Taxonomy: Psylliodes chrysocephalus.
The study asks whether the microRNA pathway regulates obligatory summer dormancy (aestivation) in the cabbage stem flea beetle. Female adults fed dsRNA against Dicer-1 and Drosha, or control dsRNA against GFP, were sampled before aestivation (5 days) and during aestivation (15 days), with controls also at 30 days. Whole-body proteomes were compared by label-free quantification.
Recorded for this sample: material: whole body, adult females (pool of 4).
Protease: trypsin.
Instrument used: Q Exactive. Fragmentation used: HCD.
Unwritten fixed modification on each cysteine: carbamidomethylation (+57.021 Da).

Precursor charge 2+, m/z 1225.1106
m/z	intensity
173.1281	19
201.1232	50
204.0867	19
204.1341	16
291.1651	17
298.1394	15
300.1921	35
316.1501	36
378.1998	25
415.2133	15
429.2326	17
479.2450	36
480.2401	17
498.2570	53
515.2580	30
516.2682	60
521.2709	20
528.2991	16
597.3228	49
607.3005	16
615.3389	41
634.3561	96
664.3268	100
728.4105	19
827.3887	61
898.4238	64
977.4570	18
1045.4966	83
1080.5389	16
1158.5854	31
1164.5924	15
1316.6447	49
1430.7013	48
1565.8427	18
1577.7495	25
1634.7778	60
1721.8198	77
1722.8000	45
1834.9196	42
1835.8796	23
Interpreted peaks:
y2 +GK: 204.1341
y3 +S: 291.1651
y4 +S: 378.1998
y5 +T: 479.2450
y6 +Q: 607.3005
y7 +G: 664.3268
y8 +Y: 827.3887
y9 +A: 898.4238
y10 +F: 1045.4966
y11 +I: 1158.5854
y13 +GT: 1316.6447
y14 +N: 1430.7013
y15 +F: 1577.7495
y16 +G: 1634.7778
y17 +S: 1721.8198
y18 +L: 1834.9196
b2 +SI: 201.1232
b3 +V: 300.1921
b5 +TD: 516.2682
b6 +V: 615.3389
b7 +L: 728.4105
b5-H2O: 498.2570
b6-H2O: 597.3228
a2: 173.1281
int VTD-H2O: 298.1394
int VTD: 316.1501
int IVTD: 429.2326
Suggested sequence: SIVTDVLSGFNGTIFAYGQTSSGK, high
Molecular formula: C109H169N27O37
Backbone bonds with an ion: 19 of 23
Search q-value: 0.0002
Protein match: Kinesin-like protein (PSYICH_LOCUS12063, A0A9P0D776)
Species: Psylliodes chrysocephalus
Neutral mass: 2448.207 Da
Residues the ladder does not order: S1-I2, T4-D5, G12-T13, G23-K24